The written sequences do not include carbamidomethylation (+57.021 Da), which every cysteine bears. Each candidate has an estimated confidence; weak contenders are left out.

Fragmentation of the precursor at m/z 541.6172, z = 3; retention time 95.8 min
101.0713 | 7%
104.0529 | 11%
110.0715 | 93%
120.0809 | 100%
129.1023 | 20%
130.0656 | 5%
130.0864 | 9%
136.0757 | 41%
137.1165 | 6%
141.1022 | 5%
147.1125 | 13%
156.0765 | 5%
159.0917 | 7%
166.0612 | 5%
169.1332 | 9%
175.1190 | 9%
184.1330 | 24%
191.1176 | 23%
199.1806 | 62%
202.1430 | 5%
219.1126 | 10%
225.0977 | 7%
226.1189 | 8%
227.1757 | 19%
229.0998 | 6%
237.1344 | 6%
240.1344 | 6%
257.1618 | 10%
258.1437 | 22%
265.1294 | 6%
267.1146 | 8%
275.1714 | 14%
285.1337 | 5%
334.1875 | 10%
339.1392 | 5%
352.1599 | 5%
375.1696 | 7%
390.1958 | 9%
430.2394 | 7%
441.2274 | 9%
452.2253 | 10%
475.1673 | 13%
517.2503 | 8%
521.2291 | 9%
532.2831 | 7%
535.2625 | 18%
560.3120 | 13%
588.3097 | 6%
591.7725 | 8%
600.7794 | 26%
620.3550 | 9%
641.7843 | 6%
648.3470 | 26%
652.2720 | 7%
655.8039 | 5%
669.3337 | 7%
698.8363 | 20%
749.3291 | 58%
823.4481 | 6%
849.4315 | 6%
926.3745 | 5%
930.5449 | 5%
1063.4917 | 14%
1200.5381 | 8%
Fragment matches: 101.0713 Imm-Q; 104.0529 Imm-M; 110.0715 Imm-H; 129.1023 y1-H2O+; 130.0864 y1-NH3+; 147.1125 y1+; 199.1806 a2+; 225.0977 internal HS; 227.1757 b2+; 229.0998 internal PM; 237.1344 internal VH; 257.1618 y2-H2O+; 258.1437 y2-NH3+; 275.1714 y2+; 334.1875 internal PVH; 339.1392 internal HSN; 375.1696 y6++; 390.1958 y3+; 452.2253 internal HSNI; 475.1673 internal PMMD; 521.2291 y4+; 535.2625 internal PVHSN; 591.7725 y10-H2O++; 600.7794 y10++; 648.3470 internal PVHSNI; 652.2720 y5+; 698.8363 y12++; 749.3291 y6+; 1063.4917 y9+; 1200.5381 y10+
Proposed peptide: ILPVHSNIPMMDQK (prob. 0.99)
Precursor error: -1.4 ppm | Explained intensity: 58% | Protein match: ATP-dependent RNA helicase DHX30 (DHX30, Q7L2E3) | Species: Homo sapiens | Order not shown by the fragments: P3-V4, S6-I8

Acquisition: Sample: Homo sapiens. Conditions of this sample: material: cultured cells; method: SILAC triplex (light, medium, heavy), Q Exactive HCD DDA; mixed cell types: embryonic stem cells, embryonic stem cell-derived MSC, bone marrow-derived MSC; extract: chromatin-bound protein fraction; fraction: 8. Ion dissociation was performed by HCD.